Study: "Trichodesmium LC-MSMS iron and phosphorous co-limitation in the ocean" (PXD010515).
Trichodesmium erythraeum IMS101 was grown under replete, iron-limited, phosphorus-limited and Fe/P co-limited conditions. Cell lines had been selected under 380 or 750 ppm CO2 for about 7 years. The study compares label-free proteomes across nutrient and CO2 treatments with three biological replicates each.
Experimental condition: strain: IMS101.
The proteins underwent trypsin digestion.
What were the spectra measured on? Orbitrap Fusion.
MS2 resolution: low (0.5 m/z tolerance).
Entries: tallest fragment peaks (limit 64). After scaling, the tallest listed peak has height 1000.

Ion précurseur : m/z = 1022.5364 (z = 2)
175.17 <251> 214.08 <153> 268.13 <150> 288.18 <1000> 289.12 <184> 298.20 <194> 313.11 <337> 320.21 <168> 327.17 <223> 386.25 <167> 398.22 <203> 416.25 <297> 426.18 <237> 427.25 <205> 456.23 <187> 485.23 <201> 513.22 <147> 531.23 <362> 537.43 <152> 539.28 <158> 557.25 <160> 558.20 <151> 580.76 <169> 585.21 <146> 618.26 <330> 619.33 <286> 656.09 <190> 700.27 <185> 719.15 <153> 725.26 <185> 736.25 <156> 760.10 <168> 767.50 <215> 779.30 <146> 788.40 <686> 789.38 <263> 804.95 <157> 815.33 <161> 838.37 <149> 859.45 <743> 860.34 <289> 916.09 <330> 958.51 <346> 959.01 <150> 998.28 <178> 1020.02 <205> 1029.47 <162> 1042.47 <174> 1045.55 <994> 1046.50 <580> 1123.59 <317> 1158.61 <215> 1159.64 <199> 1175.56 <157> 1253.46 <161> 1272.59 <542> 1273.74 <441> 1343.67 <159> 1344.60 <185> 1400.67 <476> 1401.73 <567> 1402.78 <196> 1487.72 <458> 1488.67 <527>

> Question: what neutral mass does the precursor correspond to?
With 1.00728 as the proton mass, (m/z − 1.00728) × 2 = 2043.058 Da.

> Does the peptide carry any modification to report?
No, none.

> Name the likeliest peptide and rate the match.
1) LSDAGLSGANLSVAGLSGADLR	confident

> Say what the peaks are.
175.17 -> y1, 288.18 -> y2, 531.23 -> y5, 618.26 -> y6, 788.40 -> y8, 859.45 -> y9, 958.51 -> y10, 1045.55 -> y11, 1158.61 -> y12, 1272.59 -> y13, 1343.67 -> y14, 1400.67 -> y15, 1487.72 -> y16, 557.25 -> b6, 456.23 -> y4-H2O, 513.22 -> y5-H2O, 298.20 -> b3-H2O, 426.18 -> b5-H2O, 539.28 -> b6-H2O, 416.25 -> a5, 789.38 -> y8 M+1, 860.34 -> y9 M+1, 1046.50 -> y11 M+1, 1159.64 -> y12 M+1, 1273.74 -> y13 M+1, 1488.67 -> y16 M+1

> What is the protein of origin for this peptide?
Pentapeptide repeat (Tery_0271, Q119S0), residues 937 to 958.